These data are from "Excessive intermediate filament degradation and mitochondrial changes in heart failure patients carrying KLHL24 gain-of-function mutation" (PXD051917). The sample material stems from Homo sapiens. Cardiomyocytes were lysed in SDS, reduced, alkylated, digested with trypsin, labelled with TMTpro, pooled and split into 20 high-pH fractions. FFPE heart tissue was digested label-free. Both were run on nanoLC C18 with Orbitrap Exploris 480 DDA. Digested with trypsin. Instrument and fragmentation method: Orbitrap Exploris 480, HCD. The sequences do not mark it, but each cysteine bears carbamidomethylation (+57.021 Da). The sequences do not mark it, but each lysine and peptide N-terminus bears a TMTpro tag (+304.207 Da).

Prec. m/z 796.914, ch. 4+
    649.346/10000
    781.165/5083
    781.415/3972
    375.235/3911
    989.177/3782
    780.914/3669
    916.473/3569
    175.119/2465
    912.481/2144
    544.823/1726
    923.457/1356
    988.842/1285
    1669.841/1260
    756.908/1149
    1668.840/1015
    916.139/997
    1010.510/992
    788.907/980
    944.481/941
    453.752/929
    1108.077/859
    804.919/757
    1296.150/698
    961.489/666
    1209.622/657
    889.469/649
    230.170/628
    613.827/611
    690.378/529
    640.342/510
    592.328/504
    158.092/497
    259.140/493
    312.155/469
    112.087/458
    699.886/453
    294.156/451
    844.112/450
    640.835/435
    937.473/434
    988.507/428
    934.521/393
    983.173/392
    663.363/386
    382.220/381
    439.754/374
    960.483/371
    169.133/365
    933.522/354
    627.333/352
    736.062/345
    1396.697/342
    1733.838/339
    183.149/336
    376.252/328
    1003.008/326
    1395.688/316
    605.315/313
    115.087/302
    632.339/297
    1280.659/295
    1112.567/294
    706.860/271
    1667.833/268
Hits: {"ASEASRPIM[Oxidation]AQNPVDAPGRPEVTDVTR": "near certain, 99%"}
Modified residues: oxidation on M9
Formula: C127[13C]7H223N39[15N]2O46S
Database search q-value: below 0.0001
Species: Homo sapiens
Observed mass: 3183.627 Da
Order not fixed by the main ion series: S2-E3, S5-R6, P7-M9, A10-N12, P13-V14, P17-R19, P20-E21, V22-D24, V25-T26
Fragment ions:
175.119	y1
375.235	y3
690.378	y6
916.473	y8
613.827	y11^2
649.346	y12^2
706.860	y13^2
804.919	y15^2
961.489	y18^2
376.252	b1
592.328	b3
663.363	b4
453.752	b6^2
632.339	b9^2
788.907	b12^2
944.481	b15^2
937.473	b24^3
158.092	y1-17
259.140	y2-17
1112.567	y10-17
1209.622	y11-17
605.315	y11-17^2
1280.659	y12-17
640.342	y12-18^2
640.835	y12-17^2
1395.688	y13-17
889.469	b6-17
1396.697	b24-18^2
780.914	prec-64^4
312.155	int(PVD)
382.220	int(APGR)
112.087	R-17 immonium
781.165	prec-64^4 13C
781.415	prec-64^4 13C2